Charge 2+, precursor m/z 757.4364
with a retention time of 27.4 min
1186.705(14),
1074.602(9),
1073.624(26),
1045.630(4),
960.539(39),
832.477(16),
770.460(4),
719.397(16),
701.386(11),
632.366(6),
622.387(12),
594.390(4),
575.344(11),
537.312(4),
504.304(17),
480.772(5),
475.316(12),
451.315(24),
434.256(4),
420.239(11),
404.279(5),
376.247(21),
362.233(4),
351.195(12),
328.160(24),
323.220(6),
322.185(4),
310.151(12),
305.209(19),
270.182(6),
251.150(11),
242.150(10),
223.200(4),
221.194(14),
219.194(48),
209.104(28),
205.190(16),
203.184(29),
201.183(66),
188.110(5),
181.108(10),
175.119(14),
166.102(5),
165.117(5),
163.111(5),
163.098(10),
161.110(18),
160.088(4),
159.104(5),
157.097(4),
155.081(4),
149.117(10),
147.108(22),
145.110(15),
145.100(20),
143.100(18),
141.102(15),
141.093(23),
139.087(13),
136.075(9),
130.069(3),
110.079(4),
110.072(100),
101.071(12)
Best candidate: (itraq8)-AQAGSIQIIHAT (prob. 0.99)
Calculated mass: 1512.8567 Da
Explained intensity: 37%
Bond coverage: 9 of 11
Observed mass: 1512.858 Da
Specificity: one end was not made by the enzyme
Residues the ladder does not order: H10-T12
Assignments:
110.072 → immonium H
960.539 → b(7)
1073.624 → b(8)
328.160 → y(3)
376.247 → b(1)
305.209 → cleaved tag
504.304 → b(2)
719.397 → b(5)
832.477 → b(6)
1186.705 → b(9)
310.151 → y(3)-H2O
101.071 → immonium Q
575.344 → b(3)
701.386 → b(5)-H2O
632.366 → b(4)
1045.630 → a(8)
322.185 → int IHA

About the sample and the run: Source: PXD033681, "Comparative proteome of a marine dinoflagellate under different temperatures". Sample species: Prorocentrum donghaiense. The study asks how temperature changes the proteome of the marine dinoflagellate Prorocentrum donghaiense. Cultures were acclimated semi-continuously at 19, 22, 25 and 28 °C, and two biological replicates per temperature were combined in one iTRAQ 8-plex set that was fractionated before LC-MS/MS. The sample: material: cells; medium: K medium in filtered seawater (30 psu); itraq mix: 19, 22, 25 and 28 °C, two biological replicates each. Enzymatic digestion was performed using trypsin. Mass spectrometer Q Exactive, fragmentation HCD.